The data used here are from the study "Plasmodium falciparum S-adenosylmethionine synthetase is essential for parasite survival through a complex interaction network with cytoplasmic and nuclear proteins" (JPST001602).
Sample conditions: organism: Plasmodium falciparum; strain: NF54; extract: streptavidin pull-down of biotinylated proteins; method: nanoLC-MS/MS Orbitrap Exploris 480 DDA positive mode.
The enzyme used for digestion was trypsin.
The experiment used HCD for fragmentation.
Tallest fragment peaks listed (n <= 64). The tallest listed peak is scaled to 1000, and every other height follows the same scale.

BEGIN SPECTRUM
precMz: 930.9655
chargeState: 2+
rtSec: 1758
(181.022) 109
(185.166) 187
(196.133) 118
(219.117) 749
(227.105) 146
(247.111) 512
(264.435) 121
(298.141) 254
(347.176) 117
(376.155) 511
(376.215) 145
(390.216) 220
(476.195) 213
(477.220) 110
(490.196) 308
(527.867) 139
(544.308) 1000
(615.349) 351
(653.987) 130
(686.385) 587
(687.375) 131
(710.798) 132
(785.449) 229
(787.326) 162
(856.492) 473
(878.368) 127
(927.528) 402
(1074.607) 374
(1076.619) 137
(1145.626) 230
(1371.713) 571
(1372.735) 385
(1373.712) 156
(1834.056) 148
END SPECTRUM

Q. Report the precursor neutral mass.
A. Result 1859.916 Da; calc: (m/z − 1.00728) × 2.

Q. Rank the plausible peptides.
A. {"M(ox)VENPEAFAAVAAPASAAK": "99%"}

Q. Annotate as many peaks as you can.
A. 376.215 is y4, 544.308 is y6, 615.349 is y7, 686.385 is y8, 785.449 is y9, 856.492 is y10, 927.528 is y11, 1074.607 is y12, 1145.626 is y13, 1371.713 is y15, 247.111 is b2, 376.155 is b3, 490.196 is b4, 787.326 is b7, 219.117 is a2, 227.105 is internal-PE, 298.141 is internal-PEA

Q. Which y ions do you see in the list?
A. y4, y6, y7, y8, y9, y10, y11, y12, y13 and y15.

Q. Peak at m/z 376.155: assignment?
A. Ion b3 is the peak at m/z 376.155: the first 3 residues (MVE), charge 1+.

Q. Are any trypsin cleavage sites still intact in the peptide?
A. Missed sites: 0.